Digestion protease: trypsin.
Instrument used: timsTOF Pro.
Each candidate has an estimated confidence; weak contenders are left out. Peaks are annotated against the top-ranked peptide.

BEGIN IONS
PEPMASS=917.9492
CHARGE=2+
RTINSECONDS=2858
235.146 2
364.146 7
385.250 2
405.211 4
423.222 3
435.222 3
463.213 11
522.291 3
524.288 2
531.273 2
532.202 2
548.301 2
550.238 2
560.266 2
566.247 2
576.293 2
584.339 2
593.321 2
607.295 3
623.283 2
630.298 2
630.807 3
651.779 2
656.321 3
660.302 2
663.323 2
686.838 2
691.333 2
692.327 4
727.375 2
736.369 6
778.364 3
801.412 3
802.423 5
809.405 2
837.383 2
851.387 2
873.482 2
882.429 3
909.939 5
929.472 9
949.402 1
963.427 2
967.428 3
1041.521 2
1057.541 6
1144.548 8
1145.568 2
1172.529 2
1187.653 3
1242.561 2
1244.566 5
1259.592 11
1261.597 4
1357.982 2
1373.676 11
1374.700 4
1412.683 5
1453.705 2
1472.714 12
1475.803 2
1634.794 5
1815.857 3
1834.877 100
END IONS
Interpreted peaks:
- 364.15: b3
- 405.21: y3-H2O
- 423.22: y3
- 435.22: a4
- 463.21: b4
- 522.29: y4
- 548.30: a5
- 576.29: b5
- 593.32: y5
- 630.30: y12²⁺
- 663.32: a6
- 686.84: y13²⁺
- 691.33: b6
- 727.38: y14-H2O²⁺
- 736.37: y14²⁺
- 778.36: b7
- 801.41: y7
- 809.41: y15-NH3²⁺
- 882.43: y16²⁺
- 929.47: y9
- 963.43: b9
- 1057.54: y10
- 1144.55: y11
- 1242.56: b12
- 1259.59: y12
- 1412.68: b14
- 1453.71: y14-H2O
- 1634.79: y15
- 1834.88: p
Interpretation: AEYVIDSQGAHAAVEFK, 99%
Mods: none; Chemical formula: C82H123N21O27; Monoisotopic mass: 1833.8897 Da; Mass error: -3.2 ppm; Explained intensity: 66%; Bonds covered: 13 of 16; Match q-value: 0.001; Precursor neutral mass: 1833.884 Da; Cleavage: one end was not made by the enzyme